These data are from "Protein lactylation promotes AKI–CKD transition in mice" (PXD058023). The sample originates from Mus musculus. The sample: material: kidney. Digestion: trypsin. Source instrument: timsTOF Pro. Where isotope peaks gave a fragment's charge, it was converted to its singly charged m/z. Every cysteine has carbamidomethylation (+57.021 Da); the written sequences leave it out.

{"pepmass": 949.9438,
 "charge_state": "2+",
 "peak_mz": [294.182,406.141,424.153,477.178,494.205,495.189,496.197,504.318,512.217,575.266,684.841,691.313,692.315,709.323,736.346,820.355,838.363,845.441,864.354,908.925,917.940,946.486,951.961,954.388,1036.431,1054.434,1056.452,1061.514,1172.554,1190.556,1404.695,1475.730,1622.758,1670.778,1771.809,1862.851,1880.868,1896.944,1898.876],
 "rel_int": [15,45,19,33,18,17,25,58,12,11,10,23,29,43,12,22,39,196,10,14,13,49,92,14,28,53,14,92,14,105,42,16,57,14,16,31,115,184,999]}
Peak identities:
294.182  y2
504.318  y4
845.441  y7
946.486  y8
1061.514  y9
1190.556  y10
1404.695  y11
1475.730  y12
1622.758  y13
424.153  b3
495.189  b4
709.323  b5
838.363  b6
1054.434  b8
1172.554  y10-H2O
406.141  b3-H2O
477.178  b4-H2O
691.313  b5-H2O
820.355  b6-H2O
1036.431  b8-H2O
917.940  parent-CH4SO++
1898.876  parent
Best candidate: EFM[Oxidation]AK[hydroxyisobutyryl]EDTPEDPLFK
ID confidence: very likely
Modifications: oxidation on M3 and hydroxyisobutyrylation on K5
Elemental formula: C85H127N17O30S
Matched intensity: 76%
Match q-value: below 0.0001
From protein: Dehydrogenase/reductase SDR family member 1 (Dhrs1, Q99L04)
Position in protein: 203-217
Protein's organism: Mus musculus
Measured neutral mass: 1897.873 Da
Residues whose order the peaks leave open: E1-F2, P9-D11, P12-L13, F14-K15